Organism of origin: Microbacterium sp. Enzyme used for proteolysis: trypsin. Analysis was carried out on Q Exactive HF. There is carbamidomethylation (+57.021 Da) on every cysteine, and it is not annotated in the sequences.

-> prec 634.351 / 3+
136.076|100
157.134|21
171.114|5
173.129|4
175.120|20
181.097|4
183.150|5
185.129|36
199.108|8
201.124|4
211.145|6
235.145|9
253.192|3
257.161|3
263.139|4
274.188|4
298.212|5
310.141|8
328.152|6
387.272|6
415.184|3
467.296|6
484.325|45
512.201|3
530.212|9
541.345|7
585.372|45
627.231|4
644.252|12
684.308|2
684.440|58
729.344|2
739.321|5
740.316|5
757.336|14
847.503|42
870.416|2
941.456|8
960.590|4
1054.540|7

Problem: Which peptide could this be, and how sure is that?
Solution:
1. LALPTESDNLYVTPLVR 99%

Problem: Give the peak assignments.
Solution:
imm(Y) 136.076
a2+ 157.134
int(PT-CO) 171.114
int(VT-CO) 173.129
y1+ 175.120
int(PT-H2O) 181.097
int(LP-CO) 183.150
b2+ 185.129
int(PT) 199.108
int(VT) 201.124
int(LP) 211.145
int(YV-CO) 235.145
y2-NH3+ 257.161
int(YV) 263.139
y2+ 274.188
b3+ 298.212
int(PTE-H2O) 310.141
int(PTE) 328.152
y3+ 387.272
int(PTES) 415.184
y4-NH3+ 467.296
y4+ 484.325
int(PTESD) 530.212
y5+ 585.372
int(PTESDN) 644.252
y6+ 684.440
y7+ 847.503
b9+ 941.456
y8+ 960.590
b10+ 1054.540

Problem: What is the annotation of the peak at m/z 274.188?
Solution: m/z 274.188 is identified as y2+, representing the last 2 residues (VR), charge 1+.

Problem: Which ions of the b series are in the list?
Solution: b2, b3, b9 and b10.

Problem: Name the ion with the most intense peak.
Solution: At m/z 136.076: imm(Y), corresponding to the immonium ion of tyrosine.

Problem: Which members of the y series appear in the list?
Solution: y1, y2, y3, y4, y5, y6, y7 and y8.